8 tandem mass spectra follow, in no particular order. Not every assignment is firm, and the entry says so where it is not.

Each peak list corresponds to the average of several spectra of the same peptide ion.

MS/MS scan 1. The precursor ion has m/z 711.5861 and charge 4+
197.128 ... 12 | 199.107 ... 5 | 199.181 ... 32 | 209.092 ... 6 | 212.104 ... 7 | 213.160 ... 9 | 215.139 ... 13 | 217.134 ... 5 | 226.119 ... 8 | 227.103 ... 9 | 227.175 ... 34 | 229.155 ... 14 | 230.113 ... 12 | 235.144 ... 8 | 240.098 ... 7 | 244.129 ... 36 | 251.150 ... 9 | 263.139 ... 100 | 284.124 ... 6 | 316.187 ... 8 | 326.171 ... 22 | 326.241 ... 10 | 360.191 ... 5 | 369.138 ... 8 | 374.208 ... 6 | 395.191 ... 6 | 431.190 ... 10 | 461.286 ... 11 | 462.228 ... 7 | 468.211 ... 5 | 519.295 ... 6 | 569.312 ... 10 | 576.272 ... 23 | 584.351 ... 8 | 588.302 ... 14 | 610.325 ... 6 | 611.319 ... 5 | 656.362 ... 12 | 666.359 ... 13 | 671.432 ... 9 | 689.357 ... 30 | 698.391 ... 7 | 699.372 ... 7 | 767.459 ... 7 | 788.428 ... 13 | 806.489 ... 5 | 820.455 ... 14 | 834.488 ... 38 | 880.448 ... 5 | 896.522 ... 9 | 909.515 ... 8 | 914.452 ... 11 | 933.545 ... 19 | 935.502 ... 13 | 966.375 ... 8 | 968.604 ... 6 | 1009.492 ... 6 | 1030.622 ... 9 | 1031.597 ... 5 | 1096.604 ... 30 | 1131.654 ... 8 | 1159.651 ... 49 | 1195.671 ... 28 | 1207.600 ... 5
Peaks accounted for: 462.228 (y4) | 576.272 (y5) | 689.357 (y6) | 788.428 (y7) | 935.502 (y8) | 1207.600 (y11) | 966.375 (b8) | 240.098 (b2-H2O) | 369.138 (b3-H2O) | 468.211 (b4-H2O) | 230.113 (a2)
Ranking:
- EQEVYMGEIPLMTDNGTFVINGTER | fairly high, 90%
Modified residues: none | Cleavages seen: 7 of 24 | Taxon: Escherichia coli | Order not fixed by the main ion series: E1-E8, I9-D14, N15-T17, G22-R25

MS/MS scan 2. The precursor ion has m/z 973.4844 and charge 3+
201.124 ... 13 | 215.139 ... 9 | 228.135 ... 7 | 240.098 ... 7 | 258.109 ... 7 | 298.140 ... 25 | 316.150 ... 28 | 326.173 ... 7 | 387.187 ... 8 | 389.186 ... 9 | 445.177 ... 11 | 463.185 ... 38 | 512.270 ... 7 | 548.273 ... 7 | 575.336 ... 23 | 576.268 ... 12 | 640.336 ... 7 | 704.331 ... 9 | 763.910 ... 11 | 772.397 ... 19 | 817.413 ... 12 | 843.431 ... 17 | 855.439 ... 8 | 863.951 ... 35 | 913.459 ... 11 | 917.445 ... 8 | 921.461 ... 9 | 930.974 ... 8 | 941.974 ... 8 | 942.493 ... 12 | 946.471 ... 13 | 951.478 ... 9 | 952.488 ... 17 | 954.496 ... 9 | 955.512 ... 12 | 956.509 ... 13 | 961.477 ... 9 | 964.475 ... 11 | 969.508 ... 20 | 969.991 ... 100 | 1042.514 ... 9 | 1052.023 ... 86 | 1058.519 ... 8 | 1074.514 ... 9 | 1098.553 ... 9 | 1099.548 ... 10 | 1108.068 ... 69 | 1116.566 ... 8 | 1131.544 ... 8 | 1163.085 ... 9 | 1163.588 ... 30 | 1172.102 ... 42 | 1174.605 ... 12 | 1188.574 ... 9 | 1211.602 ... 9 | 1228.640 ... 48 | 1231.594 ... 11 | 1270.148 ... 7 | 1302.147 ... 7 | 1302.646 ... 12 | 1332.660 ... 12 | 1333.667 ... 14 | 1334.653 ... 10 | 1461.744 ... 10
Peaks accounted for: 575.336 (y5) | 763.910 (y13²⁺) | 863.951 (y15²⁺) | 921.461 (y16²⁺) | 969.991 (y17²⁺) | 1108.068 (y19²⁺) | 1172.102 (y20²⁺) | 1228.640 (y21²⁺) | 1302.147 (y22²⁺) | 316.150 (b3) | 463.185 (b4) | 576.268 (b5) | 704.331 (b6) | 817.413 (b7) | 1058.519 (b18²⁺) | 512.270 (y9-H2O²⁺) | 855.439 (y15-NH3²⁺) | 961.477 (y17-NH3²⁺) | 1042.514 (y18-H2O²⁺) | 1099.548 (y19-NH3²⁺) | 1163.085 (y20-H2O²⁺) | 298.140 (b3-H2O) | 445.177 (b4-H2O) | 640.336 (b6-CH4SO) | 1270.148 (b22-NH3²⁺) | 548.273 (a5) | 201.124 (int. SL) | 215.139 (int. TI) | 389.186 (int. M[+15.9949]LQ) | 1302.646 (y22²⁺+i)
Ranking:
- DSLM[+15.9949]LQLYPDAELRESHTIDVLMGR | fairly high, 90%
Modified residues: oxidation on M4 | Cleavages seen: 11 of 24 | Taxon: Escherichia coli | Order not fixed by the main ion series: D1-L3, A11-E12, L13-T18, I19-D20, V21-R25

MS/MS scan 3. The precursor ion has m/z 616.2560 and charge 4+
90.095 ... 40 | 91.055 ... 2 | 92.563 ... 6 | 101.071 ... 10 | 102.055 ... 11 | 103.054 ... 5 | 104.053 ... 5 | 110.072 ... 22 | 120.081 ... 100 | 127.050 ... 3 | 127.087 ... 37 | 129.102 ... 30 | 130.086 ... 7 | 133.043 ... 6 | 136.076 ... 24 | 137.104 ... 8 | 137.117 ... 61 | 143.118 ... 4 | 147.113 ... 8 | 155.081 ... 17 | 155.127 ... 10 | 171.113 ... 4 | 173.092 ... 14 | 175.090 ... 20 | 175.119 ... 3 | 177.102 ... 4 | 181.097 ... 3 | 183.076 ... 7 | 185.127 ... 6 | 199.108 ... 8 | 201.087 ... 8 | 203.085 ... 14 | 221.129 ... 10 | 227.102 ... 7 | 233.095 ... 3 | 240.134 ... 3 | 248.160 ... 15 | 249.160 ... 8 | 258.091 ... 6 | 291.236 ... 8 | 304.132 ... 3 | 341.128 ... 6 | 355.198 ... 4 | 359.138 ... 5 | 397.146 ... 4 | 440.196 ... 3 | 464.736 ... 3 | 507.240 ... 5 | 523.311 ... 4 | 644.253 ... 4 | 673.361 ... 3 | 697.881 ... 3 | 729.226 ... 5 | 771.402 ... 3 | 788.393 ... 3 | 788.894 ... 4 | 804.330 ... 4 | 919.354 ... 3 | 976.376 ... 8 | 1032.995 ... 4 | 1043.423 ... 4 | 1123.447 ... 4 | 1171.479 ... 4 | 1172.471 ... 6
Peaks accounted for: 147.113 (y1) | 248.160 (y2) | 507.240 (y5) | 804.330 (y8) | 919.354 (y9) | 976.376 (y10) | 1123.447 (y11) | 201.087 (b2) | 129.102 (y1-H2O) | 130.086 (y1-NH3) | 183.076 (b2-H2O) | 102.055 (a1) | 173.092 (a2) | 355.198 (int. PEK) | 397.146 (int. HGSD) | 110.072 (H immonium) | 120.081 (F immonium) | 133.043 (C(cam) immonium)
Ranking:
- EAFPEKN[+0.9840]GC[+57.0215]GFTFGDGCHGSDTK | fairly high, 90%
Modified residues: deamidation on N7 and carbamidomethylation on C9 | Cleavages seen: 8 of 22 | Taxon: Escherichia coli | Order not fixed by the main ion series: E1-A2, F3-T12, G16-H18, G19-D21

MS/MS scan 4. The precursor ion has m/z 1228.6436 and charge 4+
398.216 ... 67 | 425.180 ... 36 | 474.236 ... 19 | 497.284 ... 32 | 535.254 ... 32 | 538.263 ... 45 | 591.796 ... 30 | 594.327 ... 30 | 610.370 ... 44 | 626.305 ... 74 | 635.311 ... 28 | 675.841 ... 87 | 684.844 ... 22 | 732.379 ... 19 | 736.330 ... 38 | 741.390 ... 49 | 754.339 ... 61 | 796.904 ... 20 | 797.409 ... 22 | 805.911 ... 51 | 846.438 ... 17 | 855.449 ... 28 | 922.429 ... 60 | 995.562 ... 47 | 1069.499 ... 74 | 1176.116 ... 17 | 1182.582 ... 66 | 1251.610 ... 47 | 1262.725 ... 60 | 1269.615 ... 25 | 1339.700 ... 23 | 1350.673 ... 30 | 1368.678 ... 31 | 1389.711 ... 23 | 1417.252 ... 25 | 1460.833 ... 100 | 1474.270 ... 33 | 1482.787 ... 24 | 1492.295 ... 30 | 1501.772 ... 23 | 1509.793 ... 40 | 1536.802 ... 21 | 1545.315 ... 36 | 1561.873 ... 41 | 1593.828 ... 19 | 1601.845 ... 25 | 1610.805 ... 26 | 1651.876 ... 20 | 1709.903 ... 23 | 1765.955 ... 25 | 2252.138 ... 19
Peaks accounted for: 398.216 (y3) | 497.284 (y4) | 610.370 (y5) | 995.562 (y9) | 1262.725 (y12) | 1460.833 (y14) | 1561.873 (y15) | 1765.955 (y17) | 1417.252 (y27²⁺) | 1474.270 (y28²⁺) | 1509.793 (y29²⁺) | 1545.315 (y30²⁺) | 1601.845 (y31²⁺) | 425.180 (b4) | 538.263 (b5) | 754.339 (b7) | 922.429 (b9) | 1069.499 (b10) | 535.254 (b10²⁺) | 1182.582 (b11) | 591.796 (b11²⁺) | 1269.615 (b12) | 635.311 (b12²⁺) | 1368.678 (b13) | 684.844 (b13²⁺) | 741.390 (b14²⁺) | 1610.805 (b15) | 805.911 (b15²⁺) | 855.449 (b16²⁺) | 1536.802 (y30-NH3²⁺) | 736.330 (b7-H2O) | 1251.610 (b12-H2O) | 626.305 (b12-H2O²⁺) | 1350.673 (b13-H2O) | 675.841 (b13-H2O²⁺) | 732.379 (b14-H2O²⁺) | 796.904 (b15-H2O²⁺) | 846.438 (b16-H2O²⁺) | 797.409 (b15-H2O²⁺+i)
Ranking:
- DTHALSEPAFISVLEVLAANGVDVIVQENNGFTPTPAVSNAILVHNK | high, 99%
Modified residues: none | Cleavages seen: 23 of 46 | Taxon: Escherichia coli | Order not fixed by the main ion series: D1-A4, S6-E7, P8-A9, G21-N30, G31-F32, P34-T35, P36-V38, S39-I42, H45-K47

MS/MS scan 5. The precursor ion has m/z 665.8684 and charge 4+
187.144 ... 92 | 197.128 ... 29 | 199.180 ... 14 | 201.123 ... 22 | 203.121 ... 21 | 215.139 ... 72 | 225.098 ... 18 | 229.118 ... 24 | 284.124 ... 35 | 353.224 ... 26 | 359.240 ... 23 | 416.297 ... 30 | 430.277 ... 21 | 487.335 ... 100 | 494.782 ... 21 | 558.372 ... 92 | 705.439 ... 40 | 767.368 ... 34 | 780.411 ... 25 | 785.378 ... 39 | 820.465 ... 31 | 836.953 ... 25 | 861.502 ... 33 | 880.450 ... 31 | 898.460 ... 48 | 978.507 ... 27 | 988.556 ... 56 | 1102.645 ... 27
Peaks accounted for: 416.297 (y3) | 487.335 (y4) | 558.372 (y5) | 705.439 (y6) | 353.224 (y6²⁺) | 820.465 (y7) | 988.556 (y9) | 494.782 (y9²⁺) | 785.378 (b7) | 898.460 (b8) | 780.411 (b14²⁺) | 836.953 (b15²⁺) | 978.507 (b18²⁺) | 767.368 (b7-H2O) | 880.450 (b8-H2O) | 215.139 (a2) | 201.123 (int. LS) | 225.098 (int. SH) | 229.118 (int. DL) | 284.124 (int. PAD)
Ranking:
- ELAERADLPLLSHNLPADFAALRK | fairly high, 90%
Modified residues: none | Cleavages seen: 9 of 23 | Taxon: Escherichia coli | Order not fixed by the main ion series: E1-D7, P9-N14, P16-A17, L22-K24

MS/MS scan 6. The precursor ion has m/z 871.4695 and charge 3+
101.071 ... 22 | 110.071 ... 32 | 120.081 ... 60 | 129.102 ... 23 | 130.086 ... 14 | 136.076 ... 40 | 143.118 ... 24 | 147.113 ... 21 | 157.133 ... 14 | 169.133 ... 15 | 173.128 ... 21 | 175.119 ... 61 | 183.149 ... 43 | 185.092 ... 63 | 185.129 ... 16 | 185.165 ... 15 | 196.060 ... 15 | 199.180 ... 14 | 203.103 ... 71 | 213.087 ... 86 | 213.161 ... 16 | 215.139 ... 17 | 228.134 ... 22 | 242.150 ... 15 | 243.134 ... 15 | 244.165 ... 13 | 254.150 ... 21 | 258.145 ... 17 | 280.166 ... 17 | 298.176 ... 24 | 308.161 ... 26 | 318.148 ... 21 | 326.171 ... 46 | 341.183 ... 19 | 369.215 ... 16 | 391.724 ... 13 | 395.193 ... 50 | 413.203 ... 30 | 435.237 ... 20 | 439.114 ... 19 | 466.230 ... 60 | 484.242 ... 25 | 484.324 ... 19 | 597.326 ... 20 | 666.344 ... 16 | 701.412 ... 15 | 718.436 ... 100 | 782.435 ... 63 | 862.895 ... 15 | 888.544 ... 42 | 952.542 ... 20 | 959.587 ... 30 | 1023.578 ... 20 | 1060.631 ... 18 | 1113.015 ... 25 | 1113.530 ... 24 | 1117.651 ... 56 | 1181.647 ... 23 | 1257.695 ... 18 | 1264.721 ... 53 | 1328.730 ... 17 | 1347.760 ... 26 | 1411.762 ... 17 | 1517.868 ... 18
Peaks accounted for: 175.119 (y1) | 435.237 (y3) | 782.435 (y6) | 391.724 (y6²⁺) | 952.542 (y8) | 1023.578 (y9) | 1181.647 (y11) | 213.087 (b2) | 326.171 (b3) | 413.203 (b4) | 484.242 (b5) | 597.326 (b6) | 484.324 (y4-CH4SO) | 718.436 (y6-CH4SO) | 888.544 (y8-CH4SO) | 959.587 (y9-CH4SO) | 1060.631 (y10-CH4SO) | 1117.651 (y11-CH4SO) | 1264.721 (y12-CH4SO) | 1411.762 (y13-CH4SO) | 308.161 (b3-H2O) | 395.193 (b4-H2O) | 466.230 (b5-H2O) | 666.344 (b7-H2O) | 185.092 (a2) | 298.176 (a3) | 157.133 (int. AL-CO) | 185.129 (int. AL) | 228.134 (int. GLG) | 242.150 (int. AGL) | 258.145 (int. SLG) | 318.148 (int. GLM[+15.9949]) | 369.215 (int. PISA) | 110.071 (H immonium) | 120.081 (F immonium)
Ranking:
- DPISALSLGLGLM[+15.9949]FGTAGLPHILM[+15.9949]R | high, 99%
Modified residues: oxidation on M13 and oxidation on M24 | Cleavages seen: 11 of 24 | Taxon: Escherichia coli | Order not fixed by the main ion series: D1-P2, S7-F14, G15-T16, G18-L19, P20-I22, L23-M24

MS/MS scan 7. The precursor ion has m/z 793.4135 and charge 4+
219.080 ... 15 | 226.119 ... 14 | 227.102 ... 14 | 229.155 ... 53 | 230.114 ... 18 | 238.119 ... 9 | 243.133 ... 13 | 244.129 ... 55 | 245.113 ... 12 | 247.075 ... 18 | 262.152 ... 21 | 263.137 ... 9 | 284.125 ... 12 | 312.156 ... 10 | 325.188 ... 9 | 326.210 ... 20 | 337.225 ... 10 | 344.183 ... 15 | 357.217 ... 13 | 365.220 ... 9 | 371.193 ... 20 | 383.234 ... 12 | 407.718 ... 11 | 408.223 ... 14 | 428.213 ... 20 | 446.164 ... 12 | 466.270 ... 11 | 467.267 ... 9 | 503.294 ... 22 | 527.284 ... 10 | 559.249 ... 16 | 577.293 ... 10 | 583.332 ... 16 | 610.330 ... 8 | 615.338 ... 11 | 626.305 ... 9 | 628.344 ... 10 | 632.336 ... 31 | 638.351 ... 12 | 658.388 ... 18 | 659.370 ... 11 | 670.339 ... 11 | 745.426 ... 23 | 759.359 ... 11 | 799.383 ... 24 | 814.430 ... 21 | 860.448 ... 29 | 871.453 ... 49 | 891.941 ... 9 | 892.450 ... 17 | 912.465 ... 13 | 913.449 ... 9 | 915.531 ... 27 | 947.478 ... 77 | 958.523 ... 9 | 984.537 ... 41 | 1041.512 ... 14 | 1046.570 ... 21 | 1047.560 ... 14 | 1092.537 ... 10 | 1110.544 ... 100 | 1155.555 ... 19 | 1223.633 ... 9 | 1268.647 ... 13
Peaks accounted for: 814.430 (y7) | 407.718 (y7²⁺) | 871.453 (y8) | 984.537 (y9) | 247.075 (b2) | 446.164 (b4) | 559.249 (b5) | 244.129 (y2-NH3) | 219.080 (a2) | 284.125 (int. GPE) | 325.188 (int. PNI)
Ranking:
- DMAQLVTPNITLIN[+0.9840]TMTNTILGPEEVVNK | very low, 35%
- DMAQLVTPNITLINTMTN[+0.9840]TILGPEEVVNK | very low, 30%
- DMAQLVTPN[+0.9840]ITLINTMTNTILGPEEVVNK | very low, 25%
Too few site-determining ions to place the modification firmly.
Taxon: Escherichia coli

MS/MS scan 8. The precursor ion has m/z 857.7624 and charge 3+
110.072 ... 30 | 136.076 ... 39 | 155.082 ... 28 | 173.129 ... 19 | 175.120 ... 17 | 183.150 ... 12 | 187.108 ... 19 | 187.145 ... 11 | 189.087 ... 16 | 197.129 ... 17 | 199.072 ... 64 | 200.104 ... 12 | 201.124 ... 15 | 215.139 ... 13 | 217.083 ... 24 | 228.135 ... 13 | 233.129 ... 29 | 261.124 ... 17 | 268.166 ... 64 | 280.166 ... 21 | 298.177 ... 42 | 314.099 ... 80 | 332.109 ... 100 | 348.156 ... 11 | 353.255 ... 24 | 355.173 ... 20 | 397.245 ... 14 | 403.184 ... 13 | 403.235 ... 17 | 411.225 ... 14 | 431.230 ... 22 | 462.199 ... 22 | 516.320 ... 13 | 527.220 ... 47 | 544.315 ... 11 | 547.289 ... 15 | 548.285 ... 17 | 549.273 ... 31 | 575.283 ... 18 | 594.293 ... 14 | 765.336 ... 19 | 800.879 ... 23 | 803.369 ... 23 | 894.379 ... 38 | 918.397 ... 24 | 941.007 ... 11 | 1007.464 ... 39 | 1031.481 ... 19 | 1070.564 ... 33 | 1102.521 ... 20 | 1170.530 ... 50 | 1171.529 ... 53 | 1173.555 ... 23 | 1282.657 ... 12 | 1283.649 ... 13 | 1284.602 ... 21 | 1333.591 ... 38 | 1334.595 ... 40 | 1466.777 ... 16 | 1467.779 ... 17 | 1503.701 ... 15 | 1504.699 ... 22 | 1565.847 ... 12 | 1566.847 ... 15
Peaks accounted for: 411.225 (y3) | 548.285 (y4) | 1282.657 (y11) | 1466.777 (y13) | 1565.847 (y14) | 941.007 (y17²⁺) | 217.083 (b2) | 332.109 (b3) | 199.072 (b2-H2O) | 314.099 (b3-H2O) | 189.087 (a2) | 348.156 (int. PYS) | 110.072 (H immonium) | 136.076 (Y immonium) | 1283.649 (y11+i) | 1467.779 (y13+i) | 1566.847 (y14+i)
Ranking:
- DTDVPYSN[+0.9840]IVALNEHAAVLHYTK | low, 45%
- DTDVPYSNIVALN[+0.9840]EHAAVLHYTK | low, 40%
Too few site-determining ions to place the modification firmly.
Taxon: Escherichia coli

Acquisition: The sample was taken from Escherichia coli. Precursor fragmentation: HCD.